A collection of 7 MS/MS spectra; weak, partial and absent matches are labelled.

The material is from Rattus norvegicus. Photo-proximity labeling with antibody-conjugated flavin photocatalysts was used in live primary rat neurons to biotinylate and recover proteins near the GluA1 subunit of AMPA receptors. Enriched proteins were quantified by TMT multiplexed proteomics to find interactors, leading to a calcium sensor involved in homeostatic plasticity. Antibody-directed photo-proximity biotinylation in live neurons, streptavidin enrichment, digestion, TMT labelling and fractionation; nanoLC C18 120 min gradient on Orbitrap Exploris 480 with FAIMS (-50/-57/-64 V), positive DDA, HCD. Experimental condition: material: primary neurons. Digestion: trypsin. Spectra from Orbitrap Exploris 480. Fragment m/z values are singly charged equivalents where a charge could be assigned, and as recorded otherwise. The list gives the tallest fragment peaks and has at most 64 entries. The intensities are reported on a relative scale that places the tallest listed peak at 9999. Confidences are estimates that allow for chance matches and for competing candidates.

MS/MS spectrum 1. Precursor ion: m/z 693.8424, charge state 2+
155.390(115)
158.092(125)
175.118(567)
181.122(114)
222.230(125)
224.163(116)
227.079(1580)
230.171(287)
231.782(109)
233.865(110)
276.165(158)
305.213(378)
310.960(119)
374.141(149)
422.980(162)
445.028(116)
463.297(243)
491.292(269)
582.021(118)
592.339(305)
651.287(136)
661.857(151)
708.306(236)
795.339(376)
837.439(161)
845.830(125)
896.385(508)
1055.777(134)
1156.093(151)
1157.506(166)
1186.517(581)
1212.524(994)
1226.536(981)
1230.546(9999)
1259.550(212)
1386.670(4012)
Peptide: [TMTpro]-WTSGTNC[Carbamidomethyl]TR
Posterior probability: 0.90
Not ruled out: none
Cleavages seen: 7 of 8
Peak annotations: 158.092 -> y1-NH3; 175.118 -> y1; 276.165 -> y2; 305.213 -> intact tag; 463.297 -> a1; 491.292 -> b1; 592.339 -> b2; 651.287 -> y5; 708.306 -> y6; 795.339 -> y7; 837.439 -> b5; 896.385 -> y8; 1386.670 -> precursor

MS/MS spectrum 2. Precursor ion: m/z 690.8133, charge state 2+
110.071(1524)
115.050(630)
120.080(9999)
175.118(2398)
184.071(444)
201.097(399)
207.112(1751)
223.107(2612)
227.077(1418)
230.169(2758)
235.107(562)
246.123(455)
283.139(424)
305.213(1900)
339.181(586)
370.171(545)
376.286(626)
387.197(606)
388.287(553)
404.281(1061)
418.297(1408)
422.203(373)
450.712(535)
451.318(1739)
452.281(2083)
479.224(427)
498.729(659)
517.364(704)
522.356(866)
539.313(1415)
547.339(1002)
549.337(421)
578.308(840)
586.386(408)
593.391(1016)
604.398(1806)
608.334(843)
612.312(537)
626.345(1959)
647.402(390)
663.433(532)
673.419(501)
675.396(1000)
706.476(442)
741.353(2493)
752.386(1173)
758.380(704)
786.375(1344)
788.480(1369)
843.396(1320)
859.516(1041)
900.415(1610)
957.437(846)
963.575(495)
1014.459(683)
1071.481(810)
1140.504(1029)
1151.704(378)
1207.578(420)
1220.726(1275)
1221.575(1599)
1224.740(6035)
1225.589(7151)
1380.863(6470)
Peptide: [TMTpro]-FSSC[Carbamidomethyl]GGGGGSFG
Posterior probability: 0.99
Not ruled out: none
Cleavages seen: 10 of 11
Peak annotations: 120.080 -> imm. F; 223.107 -> y2; 305.213 -> intact tag; 452.281 -> b1; 539.313 -> b2; 608.334 -> b3-H2O; 626.345 -> b3; 758.380 -> a4; 786.375 -> b4; 843.396 -> b5; 900.415 -> b6; 957.437 -> b7; 1014.459 -> b8; 1071.481 -> b9; 1140.504 -> b10-H2O

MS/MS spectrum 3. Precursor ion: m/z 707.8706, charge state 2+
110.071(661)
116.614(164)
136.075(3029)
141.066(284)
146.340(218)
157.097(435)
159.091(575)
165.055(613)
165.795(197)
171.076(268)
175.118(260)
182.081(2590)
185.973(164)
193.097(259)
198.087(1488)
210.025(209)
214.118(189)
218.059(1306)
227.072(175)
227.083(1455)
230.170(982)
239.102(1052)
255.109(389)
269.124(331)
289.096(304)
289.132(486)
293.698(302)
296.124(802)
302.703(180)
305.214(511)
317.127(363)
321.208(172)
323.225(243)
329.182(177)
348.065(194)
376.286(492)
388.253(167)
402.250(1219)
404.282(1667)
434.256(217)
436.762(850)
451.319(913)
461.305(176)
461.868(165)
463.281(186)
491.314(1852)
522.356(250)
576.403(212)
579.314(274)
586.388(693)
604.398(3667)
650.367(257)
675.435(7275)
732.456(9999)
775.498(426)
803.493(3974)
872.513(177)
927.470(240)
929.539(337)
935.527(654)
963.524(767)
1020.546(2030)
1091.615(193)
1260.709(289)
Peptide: [TMTpro]-VSLAGAC[Carbamidomethyl]GVGGY
Posterior probability: 0.99
Not ruled out: none
Cleavages seen: 11 of 11
Peak annotations: 136.075 -> imm. Y; 157.097 -> GV internal; 182.081 -> y1; 214.118 -> GVG internal; 218.059 -> C[Carbamidomethyl]G internal; 239.102 -> y2; 289.096 -> GAC[Carbamidomethyl] internal; 296.124 -> y3; 305.214 -> intact tag; 317.127 -> C[Carbamidomethyl]GV internal; 329.182 -> SLAG internal; 376.286 -> a1; 404.282 -> b1; 491.314 -> b2; 576.403 -> a3; 586.388 -> b3-H2O; 604.398 -> b3; 675.435 -> b4; 732.456 -> b5; 775.498 -> a6; 803.493 -> b6; 935.527 -> a7; 963.524 -> b7; 1020.546 -> b8

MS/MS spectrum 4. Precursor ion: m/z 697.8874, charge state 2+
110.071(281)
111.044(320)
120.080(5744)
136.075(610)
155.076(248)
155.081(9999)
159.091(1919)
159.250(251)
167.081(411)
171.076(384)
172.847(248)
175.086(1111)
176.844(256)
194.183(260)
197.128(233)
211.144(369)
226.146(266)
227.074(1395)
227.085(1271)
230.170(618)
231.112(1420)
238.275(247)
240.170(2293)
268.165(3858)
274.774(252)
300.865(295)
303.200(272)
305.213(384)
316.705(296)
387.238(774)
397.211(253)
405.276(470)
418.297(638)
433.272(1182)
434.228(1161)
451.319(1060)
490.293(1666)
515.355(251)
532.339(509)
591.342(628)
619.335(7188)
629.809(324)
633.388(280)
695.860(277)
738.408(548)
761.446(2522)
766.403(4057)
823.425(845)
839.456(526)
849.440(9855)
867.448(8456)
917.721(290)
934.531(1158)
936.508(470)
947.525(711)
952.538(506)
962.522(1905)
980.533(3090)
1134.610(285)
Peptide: unidentified

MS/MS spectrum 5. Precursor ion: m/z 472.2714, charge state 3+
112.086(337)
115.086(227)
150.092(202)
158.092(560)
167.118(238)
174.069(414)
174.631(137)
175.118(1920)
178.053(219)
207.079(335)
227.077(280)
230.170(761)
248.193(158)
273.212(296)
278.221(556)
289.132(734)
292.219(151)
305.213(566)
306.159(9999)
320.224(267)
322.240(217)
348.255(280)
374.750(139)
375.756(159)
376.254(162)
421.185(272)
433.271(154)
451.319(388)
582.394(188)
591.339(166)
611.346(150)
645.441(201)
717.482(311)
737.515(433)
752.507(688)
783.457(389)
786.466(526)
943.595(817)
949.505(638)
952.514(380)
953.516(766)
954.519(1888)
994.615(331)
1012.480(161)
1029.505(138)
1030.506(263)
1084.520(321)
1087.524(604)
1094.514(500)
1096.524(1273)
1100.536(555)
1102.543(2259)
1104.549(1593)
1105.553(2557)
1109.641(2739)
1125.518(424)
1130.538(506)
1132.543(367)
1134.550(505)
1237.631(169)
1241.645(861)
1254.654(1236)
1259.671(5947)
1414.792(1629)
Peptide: unassigned

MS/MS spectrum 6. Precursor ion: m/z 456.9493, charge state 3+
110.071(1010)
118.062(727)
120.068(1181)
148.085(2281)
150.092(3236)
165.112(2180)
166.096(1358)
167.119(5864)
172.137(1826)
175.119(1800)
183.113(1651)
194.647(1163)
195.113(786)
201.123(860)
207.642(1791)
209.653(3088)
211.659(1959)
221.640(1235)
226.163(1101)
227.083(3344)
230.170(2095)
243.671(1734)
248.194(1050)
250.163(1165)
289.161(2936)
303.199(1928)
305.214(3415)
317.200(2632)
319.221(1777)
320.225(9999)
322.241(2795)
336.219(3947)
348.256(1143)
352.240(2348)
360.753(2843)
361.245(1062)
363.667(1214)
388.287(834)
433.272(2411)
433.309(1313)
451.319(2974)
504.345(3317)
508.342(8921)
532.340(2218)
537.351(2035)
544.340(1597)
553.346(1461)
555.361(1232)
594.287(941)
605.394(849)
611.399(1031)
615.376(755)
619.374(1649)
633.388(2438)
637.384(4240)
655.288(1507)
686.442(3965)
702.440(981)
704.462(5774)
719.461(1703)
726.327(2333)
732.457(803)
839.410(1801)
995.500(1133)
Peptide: K[TMTpro]AEVEGK[TMTpro]
Posterior probability: 0.55
Not ruled out: [TMTpro]-KAEVEGK[TMTpro], probability 0.05; another sequence or form, probability 0.40
Peak annotations (top candidate): 226.163 -> y1++; 243.671 -> b2-H2O++; 305.214 -> intact tag; 317.200 -> b3++; 433.309 -> y1-H2O; 451.319 -> y1; 504.345 -> b2; 508.342 -> y2; 605.394 -> a3; 615.376 -> b3-H2O; 619.374 -> y3-H2O; 633.388 -> b3; 637.384 -> y3; 704.462 -> a4; 732.457 -> b4

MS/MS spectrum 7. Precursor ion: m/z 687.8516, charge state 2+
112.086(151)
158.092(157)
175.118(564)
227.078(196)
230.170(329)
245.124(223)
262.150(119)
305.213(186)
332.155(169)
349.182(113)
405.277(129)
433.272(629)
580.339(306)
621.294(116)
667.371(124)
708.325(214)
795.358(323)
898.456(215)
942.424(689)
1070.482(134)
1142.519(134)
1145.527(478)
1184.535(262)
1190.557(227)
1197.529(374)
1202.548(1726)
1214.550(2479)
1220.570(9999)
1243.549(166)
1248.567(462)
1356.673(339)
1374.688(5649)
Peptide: [TMTpro]-QFSSGSQSSR
Posterior probability: 0.90
Not ruled out: none
Cleavages seen: 8 of 9
Peak annotations: 112.086 -> imm. R-NH3; 158.092 -> y1-NH3; 175.118 -> y1; 245.124 -> y2-NH3; 262.150 -> y2; 305.213 -> intact tag; 332.155 -> y3-NH3; 349.182 -> y3; 405.277 -> a1; 433.272 -> b1; 580.339 -> b2; 621.294 -> y6; 667.371 -> b3; 708.325 -> y7; 795.358 -> y8; 898.456 -> b6; 942.424 -> y9; 1374.688 -> precursor